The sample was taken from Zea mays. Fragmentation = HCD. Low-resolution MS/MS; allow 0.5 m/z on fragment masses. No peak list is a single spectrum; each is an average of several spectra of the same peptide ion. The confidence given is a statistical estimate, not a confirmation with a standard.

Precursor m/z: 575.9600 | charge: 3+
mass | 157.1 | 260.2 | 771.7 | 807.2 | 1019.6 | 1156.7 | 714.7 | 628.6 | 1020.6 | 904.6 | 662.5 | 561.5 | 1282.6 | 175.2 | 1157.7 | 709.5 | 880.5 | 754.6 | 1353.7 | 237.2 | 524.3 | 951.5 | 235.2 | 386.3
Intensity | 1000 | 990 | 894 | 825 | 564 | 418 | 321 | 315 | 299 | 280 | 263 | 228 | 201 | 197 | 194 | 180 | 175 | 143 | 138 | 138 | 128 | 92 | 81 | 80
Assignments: 260.2 y2, 561.5 y5, 662.5 y6, 904.6 y8, 1019.6 y9, 1156.7 y10, 386.3 y10(3+), 628.6 y11(2+), 714.7 y13(2+), 771.7 y14(2+), 807.2 y15(2+), 1353.7 y12-17, 157.1 a2, 1020.6 y9 M+1, 1157.7 y10 M+1
Match: LANGDVHDLETSVDLK [almost certain, 99%]
PTMs: none | Monoisotopic mass: 1724.8581 Da | Bond coverage: 10 of 15